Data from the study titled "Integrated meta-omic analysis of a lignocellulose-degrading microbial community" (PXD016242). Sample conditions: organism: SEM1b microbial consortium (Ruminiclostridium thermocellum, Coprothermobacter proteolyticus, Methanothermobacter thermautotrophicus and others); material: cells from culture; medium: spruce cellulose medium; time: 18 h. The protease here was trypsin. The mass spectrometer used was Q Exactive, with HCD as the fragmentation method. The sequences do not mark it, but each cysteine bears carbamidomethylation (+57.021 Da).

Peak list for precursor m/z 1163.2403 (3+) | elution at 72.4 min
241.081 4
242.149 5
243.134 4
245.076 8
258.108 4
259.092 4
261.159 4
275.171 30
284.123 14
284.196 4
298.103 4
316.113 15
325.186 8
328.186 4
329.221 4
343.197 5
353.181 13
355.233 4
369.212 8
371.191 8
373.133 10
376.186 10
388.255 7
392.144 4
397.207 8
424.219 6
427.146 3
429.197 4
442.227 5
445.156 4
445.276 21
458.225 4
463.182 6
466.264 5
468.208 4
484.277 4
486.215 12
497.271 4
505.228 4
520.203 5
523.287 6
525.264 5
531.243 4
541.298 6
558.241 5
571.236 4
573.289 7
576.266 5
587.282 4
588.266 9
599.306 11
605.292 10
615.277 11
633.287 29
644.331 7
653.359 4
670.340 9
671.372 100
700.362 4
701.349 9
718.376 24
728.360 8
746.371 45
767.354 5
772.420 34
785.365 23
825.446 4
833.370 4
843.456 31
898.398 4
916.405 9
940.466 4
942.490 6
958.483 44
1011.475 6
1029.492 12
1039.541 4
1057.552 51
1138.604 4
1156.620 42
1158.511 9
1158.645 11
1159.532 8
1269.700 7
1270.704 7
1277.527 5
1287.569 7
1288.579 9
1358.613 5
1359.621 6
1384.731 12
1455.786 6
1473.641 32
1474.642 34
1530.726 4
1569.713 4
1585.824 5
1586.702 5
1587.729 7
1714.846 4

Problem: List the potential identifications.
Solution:
#1 LFDEAGIPVSGTVEDMLEEADIVVDATPEGIGAK - secure

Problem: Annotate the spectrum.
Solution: 671.372 y7, 1057.552 y11, 746.371 b7, 958.483 y10, 1156.620 y12, 772.420 y8, 843.456 y9, 275.171 y3, 633.287 b6, 718.376 a7, 445.276 y5, 316.113 int. DEA, 284.123 int. PEG, 1384.731 y14, 615.277 b6-H2O, 605.292 a6, 373.133 int. DEAG, 376.186 b3, 728.360 b7-H2O, 245.076 int. DE, 397.207 int. PEGI, 371.191 int. EAGI, 1270.704 y13 13C, 388.255 y4, 1269.700 y13, 541.298 int. PVSGTV, 463.182 int. FDEA, 942.490 b9, 525.264 int. PEGIGA, 576.266 b5, 242.149 int. AGI, 442.227 int. PVSGT, 243.134 int. LE, 825.446 y9-H2O, 259.092 int. EE, 940.466 y10-H2O, 429.197 int. EADI, 241.081 int. EE-H2O, 505.228 b4, 261.159 b2, 258.108 int. EAG, 392.144 int. FDE, 653.359 y7-H2O, 1039.541 y11-H2O, 1530.726 b15, 1138.604 y12-H2O, 445.156 int. EEAD, 328.186 int. DIV, 298.103 int. DEA-H2O

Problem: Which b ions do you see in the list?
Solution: b2, b3, b4, b5, b6, b7, b9 and b15.

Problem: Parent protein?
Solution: Glyceraldehyde-3-phosphate dehydrogenase (gap, A0A7J4MUU4, Methanothermobacter thermautotrophicus), residues 60 to 93.

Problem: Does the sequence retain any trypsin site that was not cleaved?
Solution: There are none.

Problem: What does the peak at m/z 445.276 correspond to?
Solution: mz=445.276; ion=y5; description=the last 5 residues (GIGAK), charge 1+